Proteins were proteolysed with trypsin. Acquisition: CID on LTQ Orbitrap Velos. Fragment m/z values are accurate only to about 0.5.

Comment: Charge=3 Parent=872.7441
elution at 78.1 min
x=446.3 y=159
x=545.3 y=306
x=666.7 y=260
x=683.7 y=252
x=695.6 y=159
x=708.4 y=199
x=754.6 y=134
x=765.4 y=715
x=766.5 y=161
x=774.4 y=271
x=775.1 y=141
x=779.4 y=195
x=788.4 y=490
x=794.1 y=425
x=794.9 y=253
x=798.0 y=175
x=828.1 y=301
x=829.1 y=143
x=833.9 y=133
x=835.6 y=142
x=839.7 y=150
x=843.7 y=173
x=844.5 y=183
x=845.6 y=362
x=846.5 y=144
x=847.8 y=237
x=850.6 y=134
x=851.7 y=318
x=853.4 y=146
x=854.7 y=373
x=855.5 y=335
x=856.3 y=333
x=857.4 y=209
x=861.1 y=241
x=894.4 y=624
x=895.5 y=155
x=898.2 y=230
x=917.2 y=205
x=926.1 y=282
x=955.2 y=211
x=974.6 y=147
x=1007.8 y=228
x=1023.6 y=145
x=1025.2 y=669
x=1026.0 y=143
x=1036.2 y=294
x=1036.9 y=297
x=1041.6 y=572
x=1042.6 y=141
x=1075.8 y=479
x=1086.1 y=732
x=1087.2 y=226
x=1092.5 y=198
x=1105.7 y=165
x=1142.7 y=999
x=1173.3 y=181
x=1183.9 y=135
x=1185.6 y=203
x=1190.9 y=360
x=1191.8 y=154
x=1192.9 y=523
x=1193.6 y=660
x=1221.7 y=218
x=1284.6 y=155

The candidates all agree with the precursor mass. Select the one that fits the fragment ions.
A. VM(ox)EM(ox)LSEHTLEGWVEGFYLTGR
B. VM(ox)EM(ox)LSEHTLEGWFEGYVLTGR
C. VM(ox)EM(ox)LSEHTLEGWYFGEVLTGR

Selected: B, VM(ox)EM(ox)LSEHTLEGWFEGYVLTGR. Matched b and y ions by option: 12 for A, 18 for B and 13 for C.

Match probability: 0.85
Other possibilities: VMEM(ox)LSEH(ox)TLEGWFEGYVLTGR [0.10]
Assignments for the first candidate: 446.3 y(4), 545.3 y(5) +V, 708.4 y(6) +Y, 765.4 y(7) +G, 894.4 y(8) +E, 1041.6 y(9) +F, 1284.6 y(11) +GW, 666.7 b(11)++, 695.6 b(12)++ +G, 788.4 b(13)++ +W, 955.2 b(16)++ +FEG, 1036.9 b(17)++ +Y, 1086.1 b(18)++ +V, 1142.7 b(19)++ +L, 1192.9 b(20)++ +T, 1221.7 b(21)++ +G, 1023.6 y(9)-H2O, 779.4 b(13)-H2O++, 1185.6 y(20)++ or b(10)-H2O, 766.5 y(7) iso1, 895.5 y(8) iso1, 1042.6 y(9) iso1